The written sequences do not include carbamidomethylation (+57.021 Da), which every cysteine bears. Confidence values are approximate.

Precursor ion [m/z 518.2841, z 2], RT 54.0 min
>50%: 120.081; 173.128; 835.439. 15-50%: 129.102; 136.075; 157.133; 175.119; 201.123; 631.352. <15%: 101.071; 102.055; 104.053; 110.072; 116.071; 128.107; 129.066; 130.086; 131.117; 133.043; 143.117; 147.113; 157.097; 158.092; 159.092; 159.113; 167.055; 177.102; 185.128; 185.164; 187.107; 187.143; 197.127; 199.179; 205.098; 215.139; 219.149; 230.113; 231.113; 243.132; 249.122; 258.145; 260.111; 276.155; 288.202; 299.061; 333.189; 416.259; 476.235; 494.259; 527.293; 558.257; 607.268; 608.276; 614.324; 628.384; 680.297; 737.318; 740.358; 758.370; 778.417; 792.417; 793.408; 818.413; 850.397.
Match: SLGFNTQIR
Probability: 0.99
PTMs: none | Monoisotopic mass: 1034.5509 Da | Precursor mass error: +2.7 ppm | Explained intensity: 58% | Bond coverage: 6 of 8 | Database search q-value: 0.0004 | Protein: Beta/gamma crystallin domain-containing protein 1 (CRYBG1, Q9Y4K1) | Residues: 1936-1944
Ion assignments:
173.13 a2
835.44 y7
120.08 immonium F
175.12 y1
631.35 y5
201.12 b2
778.42 y6
177.10 internal-GF-CO
258.15 b3
288.20 y2
101.07 immonium Q
614.32 y5-NH3
416.26 y3
818.41 y7-NH3
158.09 y1-NH3
205.10 internal-GF
230.11 internal-TQ

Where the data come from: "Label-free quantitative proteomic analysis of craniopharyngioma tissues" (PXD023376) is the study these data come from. Sample: Homo sapiens. The sample: material: tumor tissue; clinical group: adamantinomatous craniopharyngioma. The digest was prepared with trypsin. Instrument: Q Exactive Plus; fragmentation: HCD.